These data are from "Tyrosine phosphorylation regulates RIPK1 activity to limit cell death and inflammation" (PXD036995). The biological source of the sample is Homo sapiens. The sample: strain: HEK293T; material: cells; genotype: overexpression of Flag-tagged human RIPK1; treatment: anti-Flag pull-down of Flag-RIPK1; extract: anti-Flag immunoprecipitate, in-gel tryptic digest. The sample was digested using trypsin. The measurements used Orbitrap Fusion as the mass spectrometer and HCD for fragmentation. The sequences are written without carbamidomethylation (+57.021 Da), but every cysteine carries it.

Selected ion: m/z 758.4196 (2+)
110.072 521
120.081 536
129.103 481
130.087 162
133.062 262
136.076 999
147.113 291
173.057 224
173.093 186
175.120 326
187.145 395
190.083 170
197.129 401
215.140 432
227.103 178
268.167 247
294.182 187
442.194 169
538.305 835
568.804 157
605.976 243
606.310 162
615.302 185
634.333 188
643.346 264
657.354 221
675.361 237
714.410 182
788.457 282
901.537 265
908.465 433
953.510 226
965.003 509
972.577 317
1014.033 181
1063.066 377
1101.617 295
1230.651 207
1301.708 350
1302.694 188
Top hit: ITAEEALLHPFFK [confident]
Mods: none; Molecular formula: C73H110N16O19; Calculated monoisotopic mass: 1514.8133 Da; Error: +7.5 ppm; Share of listed intensity explained: 55%; Cleavages seen: 10 of 12; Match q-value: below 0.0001; Protein: Cell division cycle 7-related protein kinase (CDC7, O00311); Organism: Homo sapiens; Precursor neutral mass: 1514.825 Da; Residues whose order the peaks leave open: I1-T2, P10-F11
Annotated peaks: 147.11 y(1) +K, 294.18 y(2) +F, 538.31 y(4) +PF, 675.36 y(5) +H, 788.46 y(6) +L, 901.54 y(7) +L, 972.58 y(8) +A, 1101.62 y(9) +E, 1230.65 y(10) +E, 1301.71 y(11) +A, 215.14 b(2) +IT, 615.30 b(6), 129.10 y(1)-H2O, 130.09 y(1)-NH3, 197.13 b(2)-H2O, 268.17 b(3)-H2O, 187.15 a(2), 173.09 internal TA, 110.07 immonium H, 120.08 immonium F